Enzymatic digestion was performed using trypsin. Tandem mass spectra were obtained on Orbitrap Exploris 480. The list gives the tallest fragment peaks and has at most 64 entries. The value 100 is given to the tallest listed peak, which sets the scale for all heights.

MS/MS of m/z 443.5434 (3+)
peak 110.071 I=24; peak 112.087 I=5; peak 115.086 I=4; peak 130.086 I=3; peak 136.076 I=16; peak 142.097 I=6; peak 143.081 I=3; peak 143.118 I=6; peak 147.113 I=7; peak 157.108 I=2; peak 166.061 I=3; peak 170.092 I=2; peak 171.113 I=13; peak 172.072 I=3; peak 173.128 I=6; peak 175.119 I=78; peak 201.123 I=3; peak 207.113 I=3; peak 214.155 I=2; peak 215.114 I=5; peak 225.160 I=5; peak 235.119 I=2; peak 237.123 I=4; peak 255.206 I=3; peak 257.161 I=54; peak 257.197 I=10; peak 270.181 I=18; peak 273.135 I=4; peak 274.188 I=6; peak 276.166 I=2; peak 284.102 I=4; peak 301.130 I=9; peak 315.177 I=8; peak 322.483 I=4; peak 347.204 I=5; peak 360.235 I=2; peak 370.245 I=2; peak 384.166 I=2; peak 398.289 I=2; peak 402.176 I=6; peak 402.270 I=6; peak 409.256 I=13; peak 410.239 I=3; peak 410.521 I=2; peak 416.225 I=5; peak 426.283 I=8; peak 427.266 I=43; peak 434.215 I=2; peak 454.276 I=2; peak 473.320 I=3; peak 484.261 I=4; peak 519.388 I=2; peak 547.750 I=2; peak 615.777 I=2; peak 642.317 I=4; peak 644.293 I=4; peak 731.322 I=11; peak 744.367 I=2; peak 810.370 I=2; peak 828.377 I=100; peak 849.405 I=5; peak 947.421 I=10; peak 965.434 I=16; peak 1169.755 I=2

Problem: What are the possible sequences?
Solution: VTYHPSC(cam)HATR - confident

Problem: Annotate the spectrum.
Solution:
175.119,y1
276.166,y2
347.204,y3
484.261,y4
644.293,y5
731.322,y6
828.377,y7
965.434,y8
322.483,y8 3+
410.521,y10 3+
201.123,b2
157.108,y1-H2O
810.370,y7-H2O
947.421,y8-H2O
173.128,a2
235.119,int(HP)
273.135,int(YH-CO)
301.130,int(YH)
384.166,int(TYH-H2O)
402.176,int(TYH)
110.071,Imm-H
112.087,Imm-R-NH3
136.076,Imm-Y